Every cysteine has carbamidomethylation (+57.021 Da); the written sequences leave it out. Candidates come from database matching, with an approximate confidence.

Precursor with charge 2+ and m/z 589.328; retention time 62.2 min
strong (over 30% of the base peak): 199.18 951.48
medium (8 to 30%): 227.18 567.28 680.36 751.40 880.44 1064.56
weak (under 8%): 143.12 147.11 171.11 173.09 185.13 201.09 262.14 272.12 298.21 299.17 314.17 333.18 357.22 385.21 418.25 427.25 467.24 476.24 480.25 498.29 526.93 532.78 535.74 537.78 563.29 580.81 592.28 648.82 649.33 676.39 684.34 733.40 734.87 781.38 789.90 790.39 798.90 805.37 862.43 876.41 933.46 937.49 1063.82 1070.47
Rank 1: LLAEALSFADK
Confidence: very strong
Formula: C54H88N12O17
Bond coverage: 10 of 10
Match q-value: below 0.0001
Protein's organism: Ferrimicrobium acidiphilum
Order not shown by the fragments: none
Interpreted peaks: {"951.48": "y9", "199.18": "a2", "227.18": "b2", "880.44": "y8", "751.40": "y7", "680.36": "y6", "567.28": "y5", "1064.56": "y10", "298.21": "b3", "480.25": "y4", "201.09": "internal AE", "333.18": "y3", "385.21": "internal LAEA", "272.12": "internal AEA", "314.17": "internal LAE", "580.81": "prec-NH3^2", "185.13": "internal LA", "933.46": "y9-H2O", "498.29": "b5", "862.43": "y8-H2O", "532.78": "y10^2", "476.24": "y9^2", "262.14": "y2", "427.25": "b4", "173.09": "internal AE-CO", "467.24": "y9-H2O^2", "147.11": "y1"}

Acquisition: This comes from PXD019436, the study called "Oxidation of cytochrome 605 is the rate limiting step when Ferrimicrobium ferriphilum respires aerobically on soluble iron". The sample analysed here came from Ferrimicrobium acidiphilum DSM 19497. Conditions of this sample: strain: DSM 19497; material: cells. Digestion was done with trypsin. Run on Orbitrap Fusion, fragmented with HCD.